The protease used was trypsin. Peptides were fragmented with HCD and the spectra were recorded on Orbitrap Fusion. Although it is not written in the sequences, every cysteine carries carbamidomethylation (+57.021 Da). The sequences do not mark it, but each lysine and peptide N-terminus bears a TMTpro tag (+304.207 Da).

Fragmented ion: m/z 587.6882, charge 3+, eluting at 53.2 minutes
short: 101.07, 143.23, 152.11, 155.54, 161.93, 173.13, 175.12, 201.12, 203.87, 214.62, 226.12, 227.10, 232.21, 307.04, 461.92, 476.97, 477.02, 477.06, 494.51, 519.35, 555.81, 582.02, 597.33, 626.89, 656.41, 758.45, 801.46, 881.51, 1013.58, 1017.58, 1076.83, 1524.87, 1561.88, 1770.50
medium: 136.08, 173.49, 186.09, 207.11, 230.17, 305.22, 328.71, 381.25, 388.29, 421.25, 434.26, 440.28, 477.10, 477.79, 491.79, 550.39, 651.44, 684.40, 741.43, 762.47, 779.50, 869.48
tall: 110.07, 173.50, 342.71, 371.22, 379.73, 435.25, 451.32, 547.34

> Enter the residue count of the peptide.
The peptide has 10 residues.

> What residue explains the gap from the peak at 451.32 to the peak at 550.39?
Between the peaks lies a gap of 99.07, matching valine (V), for which the residue mass is 99.07.

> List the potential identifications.
  EIHGQIQTVK 0.99

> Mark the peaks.
  101.07 immonium Q
  110.07 immonium H
  173.13 int(TV-CO)
  186.09 int(GQ)
  201.12 int(TV)
  305.22 cleaved tag
  342.71 b3^2
  371.22 b4^2
  381.25 y4-H2O^2
  434.26 b1
  435.25 b5^2
  451.32 y1
  491.79 b6^2
  519.35 a2
  547.34 b2
  550.39 y2
  555.81 b7^2
  582.02 prec-NH3^3
  597.33 b8-H2O^2
  651.44 y3
  656.41 a3
  684.40 b3
  741.43 b4
  762.47 y4-NH3
  779.50 y4
  869.48 b5

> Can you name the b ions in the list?
b1, b2, b3, b4, b5, b6 and b7.

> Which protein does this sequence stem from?
N-acetyltransferase ESCO1 (Esco1, Q69Z69), residues 140 to 149.

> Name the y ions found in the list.
y1, y2, y3 and y4.